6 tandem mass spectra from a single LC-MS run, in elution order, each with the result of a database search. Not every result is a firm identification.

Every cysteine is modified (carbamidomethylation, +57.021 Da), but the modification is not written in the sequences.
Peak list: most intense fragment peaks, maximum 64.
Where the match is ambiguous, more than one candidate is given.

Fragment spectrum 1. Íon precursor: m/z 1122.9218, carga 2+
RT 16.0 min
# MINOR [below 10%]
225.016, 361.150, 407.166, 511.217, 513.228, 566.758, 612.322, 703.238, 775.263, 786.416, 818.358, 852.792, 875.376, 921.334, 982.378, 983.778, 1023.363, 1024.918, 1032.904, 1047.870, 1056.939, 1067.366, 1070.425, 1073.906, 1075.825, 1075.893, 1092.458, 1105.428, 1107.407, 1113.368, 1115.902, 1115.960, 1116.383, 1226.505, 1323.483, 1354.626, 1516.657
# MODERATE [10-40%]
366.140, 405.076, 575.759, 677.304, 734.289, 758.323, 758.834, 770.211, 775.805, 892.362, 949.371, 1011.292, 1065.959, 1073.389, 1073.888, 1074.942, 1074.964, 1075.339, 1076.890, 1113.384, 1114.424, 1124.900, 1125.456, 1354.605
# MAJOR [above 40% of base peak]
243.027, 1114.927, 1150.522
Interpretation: unidentified
Precursor neutral mass: 2243.829 Da

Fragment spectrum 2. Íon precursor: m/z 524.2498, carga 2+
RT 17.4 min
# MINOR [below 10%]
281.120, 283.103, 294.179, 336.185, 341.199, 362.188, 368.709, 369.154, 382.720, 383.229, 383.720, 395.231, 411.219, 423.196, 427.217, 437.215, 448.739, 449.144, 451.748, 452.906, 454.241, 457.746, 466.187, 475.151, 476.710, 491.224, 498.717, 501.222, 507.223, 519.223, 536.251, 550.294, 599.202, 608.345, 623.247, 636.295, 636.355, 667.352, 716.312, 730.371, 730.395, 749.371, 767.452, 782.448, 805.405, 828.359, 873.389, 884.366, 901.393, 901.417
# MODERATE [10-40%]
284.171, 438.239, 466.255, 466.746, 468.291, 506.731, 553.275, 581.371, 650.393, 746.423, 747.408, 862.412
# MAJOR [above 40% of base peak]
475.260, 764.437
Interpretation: GQNS(+79.97)LALHK
Match confidence: 0.98
Other possibilities: none
Modified residues: phosphorylation on S4; Elemental formula: C41H71N14O16P; Intensity explained: 50%; Bond coverage: 5 of 8; Precursor neutral mass: 1046.485 Da
Matched peaks:
284.171,y2
468.291,y4
581.371,y5
862.412,y7
901.393,b8
650.393,y6-H3PO4
730.371,y6-H2O
764.437,y7-H3PO4
382.720,y7-H3PO4++
423.196,y7-NH3++
283.103,b3-NH3
369.154,b4-H3PO4
553.275,b6-H3PO4
884.366,b8-NH3
475.260,precursor-H3PO4++

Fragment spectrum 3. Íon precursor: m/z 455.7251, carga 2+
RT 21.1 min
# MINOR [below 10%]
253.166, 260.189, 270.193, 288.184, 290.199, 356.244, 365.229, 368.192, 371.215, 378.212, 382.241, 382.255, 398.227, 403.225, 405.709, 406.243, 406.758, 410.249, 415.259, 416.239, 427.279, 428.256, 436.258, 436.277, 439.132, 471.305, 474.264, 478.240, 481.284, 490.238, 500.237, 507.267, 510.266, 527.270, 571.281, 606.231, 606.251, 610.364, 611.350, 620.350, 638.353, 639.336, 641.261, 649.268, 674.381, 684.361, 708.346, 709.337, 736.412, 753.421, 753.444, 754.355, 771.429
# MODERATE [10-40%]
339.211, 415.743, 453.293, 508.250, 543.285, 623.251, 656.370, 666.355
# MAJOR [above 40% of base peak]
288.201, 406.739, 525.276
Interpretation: RLS(+79.97)ADIR
Match confidence: 0.95
Other possibilities: none
Modified residues: phosphorylation on S3; Elemental formula: C34H64N13O14P; Intensity explained: 66%; Bond coverage: 4 of 6; Precursor neutral mass: 909.436 Da
Matched peaks:
288.201,y2
403.225,y3
474.264,y4
641.261,y5
270.193,b2
623.251,b5
543.285,y5-H3PO4
656.370,y6-H3PO4
253.166,b2-NH3
339.211,b3-H3PO4
410.249,b4-H3PO4
525.276,b5-H3PO4
638.353,b6-H3PO4
406.739,precursor-H3PO4++

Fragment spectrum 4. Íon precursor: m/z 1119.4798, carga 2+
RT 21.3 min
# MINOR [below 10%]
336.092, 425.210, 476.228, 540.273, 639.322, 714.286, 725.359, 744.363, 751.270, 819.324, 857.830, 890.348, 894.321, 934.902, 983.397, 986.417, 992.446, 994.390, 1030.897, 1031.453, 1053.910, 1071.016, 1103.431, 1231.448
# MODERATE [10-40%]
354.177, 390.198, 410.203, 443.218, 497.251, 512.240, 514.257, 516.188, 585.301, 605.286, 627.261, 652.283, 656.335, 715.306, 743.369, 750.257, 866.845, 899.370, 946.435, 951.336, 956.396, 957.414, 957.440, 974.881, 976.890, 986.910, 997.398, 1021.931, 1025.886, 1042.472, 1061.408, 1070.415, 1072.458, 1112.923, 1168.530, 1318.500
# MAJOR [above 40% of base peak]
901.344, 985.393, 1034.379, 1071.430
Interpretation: no peptide assigned
Precursor neutral mass: 2236.945 Da

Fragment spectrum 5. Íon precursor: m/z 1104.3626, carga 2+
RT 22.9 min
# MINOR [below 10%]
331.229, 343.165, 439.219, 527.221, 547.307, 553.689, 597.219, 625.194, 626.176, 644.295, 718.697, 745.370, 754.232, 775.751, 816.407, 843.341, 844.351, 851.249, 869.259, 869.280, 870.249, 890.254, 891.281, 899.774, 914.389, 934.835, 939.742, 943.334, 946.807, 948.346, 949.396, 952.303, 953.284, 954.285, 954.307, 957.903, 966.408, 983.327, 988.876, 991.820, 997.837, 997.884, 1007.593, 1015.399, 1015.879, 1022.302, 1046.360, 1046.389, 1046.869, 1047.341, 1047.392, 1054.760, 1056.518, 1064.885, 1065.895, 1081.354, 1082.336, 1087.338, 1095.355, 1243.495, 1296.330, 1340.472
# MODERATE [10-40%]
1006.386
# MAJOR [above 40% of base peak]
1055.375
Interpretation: unidentified
Precursor neutral mass: 2206.711 Da

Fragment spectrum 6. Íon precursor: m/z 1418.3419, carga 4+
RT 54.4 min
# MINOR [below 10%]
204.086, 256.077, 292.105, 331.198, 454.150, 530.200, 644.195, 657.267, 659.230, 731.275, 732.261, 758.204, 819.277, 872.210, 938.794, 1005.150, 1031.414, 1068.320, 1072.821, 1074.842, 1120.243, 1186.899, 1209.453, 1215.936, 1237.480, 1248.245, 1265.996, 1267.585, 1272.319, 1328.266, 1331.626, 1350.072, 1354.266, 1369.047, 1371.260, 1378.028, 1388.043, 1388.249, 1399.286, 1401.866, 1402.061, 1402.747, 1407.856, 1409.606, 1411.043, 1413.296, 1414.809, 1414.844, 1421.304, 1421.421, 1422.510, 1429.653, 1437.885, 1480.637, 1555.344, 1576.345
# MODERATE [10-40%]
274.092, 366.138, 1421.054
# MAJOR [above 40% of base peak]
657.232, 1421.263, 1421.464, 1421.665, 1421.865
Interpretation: unassigned
Precursor neutral mass: 5669.338 Da

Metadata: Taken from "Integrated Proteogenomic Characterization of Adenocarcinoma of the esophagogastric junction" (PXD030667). Source organism: Homo sapiens. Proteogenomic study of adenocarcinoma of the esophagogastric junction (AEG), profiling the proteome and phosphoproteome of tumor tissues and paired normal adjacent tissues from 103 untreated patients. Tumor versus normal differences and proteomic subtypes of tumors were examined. Tissue ground in liquid nitrogen, Triton X-100 lysis, TCA precipitation, trypsin digestion; IMAC phosphopeptide enrichment for phosphoproteome; nanoElute nanoLC on 25 cm C18 column, timsTOF Pro in PASEF mode. Protease used: trypsin.